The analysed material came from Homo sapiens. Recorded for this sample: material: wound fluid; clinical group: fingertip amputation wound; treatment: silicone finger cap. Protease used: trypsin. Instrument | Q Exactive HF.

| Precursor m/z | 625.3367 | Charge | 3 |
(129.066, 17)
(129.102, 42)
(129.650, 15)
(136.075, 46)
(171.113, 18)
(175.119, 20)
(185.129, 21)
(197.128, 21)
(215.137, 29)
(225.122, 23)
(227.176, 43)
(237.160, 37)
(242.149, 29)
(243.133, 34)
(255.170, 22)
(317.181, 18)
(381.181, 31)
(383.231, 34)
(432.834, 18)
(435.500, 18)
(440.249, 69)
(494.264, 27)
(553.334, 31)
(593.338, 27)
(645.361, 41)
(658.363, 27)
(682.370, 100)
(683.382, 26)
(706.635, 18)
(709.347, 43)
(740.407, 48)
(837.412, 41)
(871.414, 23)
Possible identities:
  (+42.01)-VLQGLEIELQSQLSM(+15.99)K 90%
PTMs: acetylation on the N-terminus and oxidation on M15
Intensity explained: 63%
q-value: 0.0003
Source protein: Keratin, type I cytoskeletal 16 (KRT16, P08779)
Species: Homo sapiens
Measured neutral mass: 1872.988 Da
Order taken from the database: V1-L2, I7-L9, S11-Q12, S14-K16
Labelled peaks:
m/z 381.18: y3 +SM(+15.99)K
m/z 494.26: y4 +L
m/z 709.35: y6 +SQ
m/z 837.41: y7 +Q
m/z 255.17: b2 +(+42.01)-VL
m/z 383.23: b3 +Q
m/z 440.25: b4 +G
m/z 553.33: b5 +L
m/z 682.37: b6 +E
m/z 129.10: y1-H2O
m/z 317.18: y3-CH4SO
m/z 237.16: b2-H2O
m/z 227.18: a2
m/z 171.11: int. GL
m/z 215.14: int. LE-CO
m/z 225.12: int. LE-H2O
m/z 242.15: int. LQ
m/z 243.13: int. LE